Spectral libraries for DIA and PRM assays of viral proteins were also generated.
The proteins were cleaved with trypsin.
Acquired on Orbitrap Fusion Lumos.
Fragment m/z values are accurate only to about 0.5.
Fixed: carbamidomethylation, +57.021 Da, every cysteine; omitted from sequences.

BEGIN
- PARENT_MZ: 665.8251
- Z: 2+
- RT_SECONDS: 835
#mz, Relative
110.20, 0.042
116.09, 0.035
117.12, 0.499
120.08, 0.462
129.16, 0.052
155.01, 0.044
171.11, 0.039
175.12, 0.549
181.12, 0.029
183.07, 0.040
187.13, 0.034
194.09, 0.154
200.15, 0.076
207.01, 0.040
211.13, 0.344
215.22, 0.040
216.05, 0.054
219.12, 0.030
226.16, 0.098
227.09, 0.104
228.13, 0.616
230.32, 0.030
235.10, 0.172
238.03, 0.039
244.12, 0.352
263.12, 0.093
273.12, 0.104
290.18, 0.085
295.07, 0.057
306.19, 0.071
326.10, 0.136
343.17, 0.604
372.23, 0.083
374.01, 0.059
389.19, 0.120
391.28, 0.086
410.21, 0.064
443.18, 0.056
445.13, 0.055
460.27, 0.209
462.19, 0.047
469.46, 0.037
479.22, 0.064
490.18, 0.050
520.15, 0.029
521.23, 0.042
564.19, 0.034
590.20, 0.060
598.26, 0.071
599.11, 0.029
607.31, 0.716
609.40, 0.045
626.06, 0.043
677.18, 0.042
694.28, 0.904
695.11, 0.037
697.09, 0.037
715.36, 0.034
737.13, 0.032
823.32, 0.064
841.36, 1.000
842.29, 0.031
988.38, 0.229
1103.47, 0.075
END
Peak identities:
F immonium: 120.08
y1: 175.12
a2: 200.15
b2-NH3: 211.13
b2: 228.13
y2-NH3: 273.12
y2: 290.18
b3-NH3: 326.10
b3: 343.17
y3-NH3: 372.23
y3: 389.19
y4-NH3: 443.18
y4: 460.27
a4: 462.19
b4: 490.18
y5-NH3: 590.20
y5: 607.31
y6: 694.28
y6+i: 695.11
y7-H2O: 823.32
y7: 841.36
y7+i: 842.29
y8: 988.38
y9: 1103.47
Call: VQDFFSFAVDR 0.99
Modifications: none; Elemental formula: C62H87N15O18; Calculated monoisotopic mass: 1329.6354 Da; Error: +0.2 ppm; Neutral mass: 1329.636 Da; Stretches of unproven order: V1-Q2